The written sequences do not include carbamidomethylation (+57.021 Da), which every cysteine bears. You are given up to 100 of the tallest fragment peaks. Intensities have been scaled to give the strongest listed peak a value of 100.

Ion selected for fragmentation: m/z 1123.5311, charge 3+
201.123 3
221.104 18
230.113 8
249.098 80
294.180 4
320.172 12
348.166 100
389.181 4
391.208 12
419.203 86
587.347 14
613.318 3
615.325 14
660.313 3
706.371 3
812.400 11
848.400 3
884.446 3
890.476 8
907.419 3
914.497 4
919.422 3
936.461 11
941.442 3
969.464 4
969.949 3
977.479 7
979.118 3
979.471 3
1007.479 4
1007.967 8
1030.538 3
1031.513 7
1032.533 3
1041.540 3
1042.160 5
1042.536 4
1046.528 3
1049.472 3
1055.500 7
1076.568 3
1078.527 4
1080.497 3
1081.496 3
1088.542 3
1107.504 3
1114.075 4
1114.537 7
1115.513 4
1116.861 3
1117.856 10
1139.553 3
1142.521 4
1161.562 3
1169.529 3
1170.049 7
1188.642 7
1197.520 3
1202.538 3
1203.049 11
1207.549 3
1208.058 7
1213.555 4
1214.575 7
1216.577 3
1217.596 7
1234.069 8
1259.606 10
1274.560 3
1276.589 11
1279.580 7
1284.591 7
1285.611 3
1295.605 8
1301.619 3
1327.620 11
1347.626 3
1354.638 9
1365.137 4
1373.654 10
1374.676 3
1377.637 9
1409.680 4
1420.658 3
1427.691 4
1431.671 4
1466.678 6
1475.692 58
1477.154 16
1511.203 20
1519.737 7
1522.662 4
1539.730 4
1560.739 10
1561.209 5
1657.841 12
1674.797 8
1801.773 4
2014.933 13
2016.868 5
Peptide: (pyro)-QHVAPVTSVEWHPQDSGVFAASGADHQITQW
Match probability: 0.99
Molecular formula: C151H214N42O47 | Precursor mass error: +2.0 ppm | Explained intensity: 62% | Bond coverage: 16 of 30 | Measured neutral mass: 3367.571 Da
Annotated peaks: [(348.17, "b3"), (419.20, "b4"), (249.10, "b2"), (1475.69, "y27^2"), (1511.20, "y28^2"), (221.10, "a2"), (615.33, "b6"), (2014.93, "y19"), (320.17, "a3"), (391.21, "a4"), (812.40, "y6"), (1117.86, "precursor-NH3^3"), (1560.74, "y29^2"), (1377.64, "y25^2"), (1354.64, "b12"), (1007.97, "y19^2"), (1674.80, "y16"), (230.11, "TQ internal"), (1234.07, "y22^2"), (1055.50, "y9"), (1284.59, "y12"), (1217.60, "b11"), (1031.51, "b10"), (1466.68, "y27-H2O^2"), (1431.67, "y13"), (969.46, "b18^2"), (1078.53, "b20^2"), (1213.56, "y11"), (1142.52, "y10"), (884.45, "b9-H2O"), (1347.63, "b26^2"), (201.12, "VT internal"), (613.32, "PVTSVE internal"), (1169.53, "y21^2")]

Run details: The sample under study is from Homo sapiens. The sample: material: cell lysate tryptic digest; method: 1D RP UHPLC-MS/MS, 480 min gradient. Fragmentation used: HCD.